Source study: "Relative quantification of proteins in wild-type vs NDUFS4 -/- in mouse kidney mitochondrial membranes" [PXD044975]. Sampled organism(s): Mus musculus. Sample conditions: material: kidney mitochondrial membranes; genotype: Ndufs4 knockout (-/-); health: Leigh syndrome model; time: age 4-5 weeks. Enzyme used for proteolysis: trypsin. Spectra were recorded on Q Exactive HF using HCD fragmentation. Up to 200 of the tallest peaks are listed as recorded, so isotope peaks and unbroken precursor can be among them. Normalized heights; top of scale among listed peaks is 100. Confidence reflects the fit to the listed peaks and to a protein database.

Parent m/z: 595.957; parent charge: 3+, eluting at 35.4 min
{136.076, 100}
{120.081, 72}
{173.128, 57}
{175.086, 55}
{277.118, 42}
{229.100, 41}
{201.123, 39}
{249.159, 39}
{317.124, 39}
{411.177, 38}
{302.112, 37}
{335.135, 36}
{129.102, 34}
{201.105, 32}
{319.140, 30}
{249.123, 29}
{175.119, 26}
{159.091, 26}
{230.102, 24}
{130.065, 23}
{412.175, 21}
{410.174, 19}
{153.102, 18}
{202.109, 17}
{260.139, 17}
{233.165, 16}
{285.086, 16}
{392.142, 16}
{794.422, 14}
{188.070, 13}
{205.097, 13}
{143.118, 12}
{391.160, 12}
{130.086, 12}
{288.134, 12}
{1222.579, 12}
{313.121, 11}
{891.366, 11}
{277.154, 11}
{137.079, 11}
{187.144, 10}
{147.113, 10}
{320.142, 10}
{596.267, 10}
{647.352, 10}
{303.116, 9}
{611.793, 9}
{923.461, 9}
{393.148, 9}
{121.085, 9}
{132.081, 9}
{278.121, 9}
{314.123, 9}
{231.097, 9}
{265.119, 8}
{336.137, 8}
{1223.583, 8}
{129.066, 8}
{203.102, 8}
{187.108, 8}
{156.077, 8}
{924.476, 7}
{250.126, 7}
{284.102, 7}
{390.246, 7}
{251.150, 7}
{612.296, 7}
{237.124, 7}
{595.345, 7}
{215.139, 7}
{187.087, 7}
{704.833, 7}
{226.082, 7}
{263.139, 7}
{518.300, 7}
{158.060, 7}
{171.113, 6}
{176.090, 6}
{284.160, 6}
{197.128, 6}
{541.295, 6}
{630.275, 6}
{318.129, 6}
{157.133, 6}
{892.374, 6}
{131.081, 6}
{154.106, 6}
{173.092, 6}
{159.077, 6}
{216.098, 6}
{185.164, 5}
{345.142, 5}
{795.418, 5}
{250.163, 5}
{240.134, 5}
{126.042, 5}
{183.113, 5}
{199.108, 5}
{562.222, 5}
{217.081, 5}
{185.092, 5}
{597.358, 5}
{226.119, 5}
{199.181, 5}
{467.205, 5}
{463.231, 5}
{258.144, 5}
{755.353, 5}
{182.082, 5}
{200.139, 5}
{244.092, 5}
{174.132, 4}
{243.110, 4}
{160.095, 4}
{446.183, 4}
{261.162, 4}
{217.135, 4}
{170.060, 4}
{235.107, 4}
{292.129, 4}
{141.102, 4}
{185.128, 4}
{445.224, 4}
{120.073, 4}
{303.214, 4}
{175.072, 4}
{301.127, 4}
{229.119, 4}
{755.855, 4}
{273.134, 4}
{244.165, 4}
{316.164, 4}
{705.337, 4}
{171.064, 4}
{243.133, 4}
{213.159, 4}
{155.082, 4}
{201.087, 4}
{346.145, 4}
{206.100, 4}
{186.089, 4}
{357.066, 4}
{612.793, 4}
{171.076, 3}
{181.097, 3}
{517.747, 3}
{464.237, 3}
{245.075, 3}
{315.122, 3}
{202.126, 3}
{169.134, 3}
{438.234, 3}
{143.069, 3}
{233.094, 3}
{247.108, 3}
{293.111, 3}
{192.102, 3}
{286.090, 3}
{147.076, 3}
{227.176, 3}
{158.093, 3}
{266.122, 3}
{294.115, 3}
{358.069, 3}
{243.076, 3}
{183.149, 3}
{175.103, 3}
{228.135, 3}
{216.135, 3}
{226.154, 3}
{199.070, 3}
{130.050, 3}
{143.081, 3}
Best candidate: IYTWGNQEFEQSKR (fairly confident)
Mods: none
Formula: C80H116N22O25
Cleavages seen: 10 of 13
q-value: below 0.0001
From protein: Cytochrome b-c1 complex subunit 8 (Uqcrq, Q9CQ69)
Observed mass: 1784.849 Da
Residues the ladder does not order: I1-Y2, G5-Q7
Explained peaks: 120.081 imm(F), 121.085 imm(F) 13C, 136.076 imm(Y), 137.079 imm(Y) 13C, 158.093 y1-NH3+, 159.091 imm(W), 160.095 imm(W) 13C, 175.119 y1+, 249.159 a2+, 250.163 a2+ 13C, 277.154 b2+, 303.214 y2+, 345.142 internal EQS, 390.246 y3+, 517.747 y8-NH3++, 518.300 y4+, 611.793 y10++, 612.296 y10++ 13C, 612.793 y10++ 13C2, 647.352 y5+, 704.833 y11++, 705.337 y11++ 13C, 755.353 y12++, 755.855 y12++ 13C, 794.422 y6+, 923.461 y7+, 1222.579 y10+, 1223.583 y10+ 13C